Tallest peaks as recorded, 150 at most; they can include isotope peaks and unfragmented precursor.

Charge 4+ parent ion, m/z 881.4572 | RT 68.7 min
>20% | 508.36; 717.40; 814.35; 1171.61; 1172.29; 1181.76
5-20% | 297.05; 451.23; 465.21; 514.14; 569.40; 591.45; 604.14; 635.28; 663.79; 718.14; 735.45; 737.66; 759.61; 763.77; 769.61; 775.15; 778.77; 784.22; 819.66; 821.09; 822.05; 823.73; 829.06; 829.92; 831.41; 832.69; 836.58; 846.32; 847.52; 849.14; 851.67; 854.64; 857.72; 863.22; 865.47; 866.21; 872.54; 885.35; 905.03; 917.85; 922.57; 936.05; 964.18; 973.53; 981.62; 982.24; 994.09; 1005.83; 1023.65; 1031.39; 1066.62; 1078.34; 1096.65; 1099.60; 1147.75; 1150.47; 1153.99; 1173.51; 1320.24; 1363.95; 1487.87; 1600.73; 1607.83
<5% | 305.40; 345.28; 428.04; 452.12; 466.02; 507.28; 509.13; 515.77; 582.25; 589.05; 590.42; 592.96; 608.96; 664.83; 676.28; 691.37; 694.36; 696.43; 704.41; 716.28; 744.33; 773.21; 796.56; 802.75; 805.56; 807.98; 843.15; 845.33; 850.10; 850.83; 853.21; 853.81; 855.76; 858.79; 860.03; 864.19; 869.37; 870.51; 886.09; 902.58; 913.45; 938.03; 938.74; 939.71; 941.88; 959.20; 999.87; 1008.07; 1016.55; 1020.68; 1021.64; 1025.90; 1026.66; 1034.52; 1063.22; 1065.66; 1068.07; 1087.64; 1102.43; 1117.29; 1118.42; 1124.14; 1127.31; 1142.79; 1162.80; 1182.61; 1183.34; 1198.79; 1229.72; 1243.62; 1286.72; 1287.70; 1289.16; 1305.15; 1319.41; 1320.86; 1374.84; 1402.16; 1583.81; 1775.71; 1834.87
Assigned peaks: y1 +K(tmtpro) = 451.23; y2 +G = 508.36; y7 = 849.14; y10 +GED = 1150.47; y14^2 = 769.61; y23^2 = 1171.61; b4 = 717.40; b5 +P = 814.35; b6 +A = 885.35; b9 +PAQ = 1181.76; b9^2 = 591.45; y7-18 = 831.41; y7 13C = 850.10; b9 13C = 1182.61
Assignment: (tmtpro)-GNLQPAPAQPPGDPAAQASVSNGEDAGGGVGK(tmtpro) (high, 90%)
Chemical formula: C137[13C]14H242N40[15N]4O52
Precursor error: +0.0 ppm
Explained intensity: 27%
Bonds covered: 9 of 31
Observed mass: 3521.800 Da
Order not shown by the fragments: G1-Q4, P7-Q9, P10-A18, S19-N22, G23-D25, A26-V30

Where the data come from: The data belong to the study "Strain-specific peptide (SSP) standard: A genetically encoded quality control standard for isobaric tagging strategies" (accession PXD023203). The sample under study is from Mus musculus. Recorded for this sample: material: liver; mixed channels: liver from 8 mouse strains (129S1/SvImJ, A/J, C57BL/6J, CAST/EiJ, NOD/ShiLtJ, NZO/HlLtJ, PWK/PhJ, WSB/EiJ). Proteolytic enzyme: trypsin. Spectra from Orbitrap Eclipse, fragmentation method CID. Fragment tolerance: 0.5 m/z.